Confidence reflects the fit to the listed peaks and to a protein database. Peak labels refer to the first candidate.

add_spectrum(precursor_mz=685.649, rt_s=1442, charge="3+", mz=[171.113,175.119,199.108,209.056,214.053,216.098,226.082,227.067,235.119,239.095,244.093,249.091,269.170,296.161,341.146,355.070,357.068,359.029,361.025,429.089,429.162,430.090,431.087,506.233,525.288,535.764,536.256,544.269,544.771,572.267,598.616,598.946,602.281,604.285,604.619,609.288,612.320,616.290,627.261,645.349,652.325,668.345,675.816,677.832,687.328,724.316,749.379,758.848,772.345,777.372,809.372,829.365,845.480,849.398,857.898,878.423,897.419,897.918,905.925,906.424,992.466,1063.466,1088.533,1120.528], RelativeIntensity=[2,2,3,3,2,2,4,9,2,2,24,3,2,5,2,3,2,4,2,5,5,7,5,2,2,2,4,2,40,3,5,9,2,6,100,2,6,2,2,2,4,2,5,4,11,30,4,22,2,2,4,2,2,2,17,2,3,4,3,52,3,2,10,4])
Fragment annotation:
269.170: y3 +GGK[Label:13C(6)15N(2)]
525.288: y5 +QQ
612.320: y6 +S
749.379: y7 +H
1088.533: y10 +PNQ
544.771: y10²⁺
602.281: y11²⁺ +D
758.848: y14²⁺ +PSE
809.372: y15²⁺ +T
857.898: y16²⁺ +P
572.267: y16³⁺
906.424: y17²⁺ +P
604.619: y17³⁺
244.093: b2 +DQ
341.146: b3 +P
535.764: y10-H2O²⁺
536.256: y10-NH3²⁺
897.419: y17-H2O²⁺
897.918: y17-NH3²⁺
226.082: b2-H2O
227.067: b2-NH3
216.098: a2
171.113: int PT-CO
199.108: int PT
296.161: int PPT
429.162: int PSED
609.288: int PPTPSE
627.261: int PTPSED
Sequences that fit:
* DQPPTPSEDPNQHSQQGGK[Label:13C(6)15N(2)] (99%)
Mods: a heavy SILAC label on K19
Formula: C77[13C]6H127N25[15N]2O34
Calculated mass: 2053.9181 Da
Taxon: Drosophila melanogaster
Precursor neutral mass: 2053.925 Da

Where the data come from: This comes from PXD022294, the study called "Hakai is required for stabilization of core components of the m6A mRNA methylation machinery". Biological source: Drosophila melanogaster. The sample was digested using trypsin. Acquisition: HCD on Q Exactive Plus.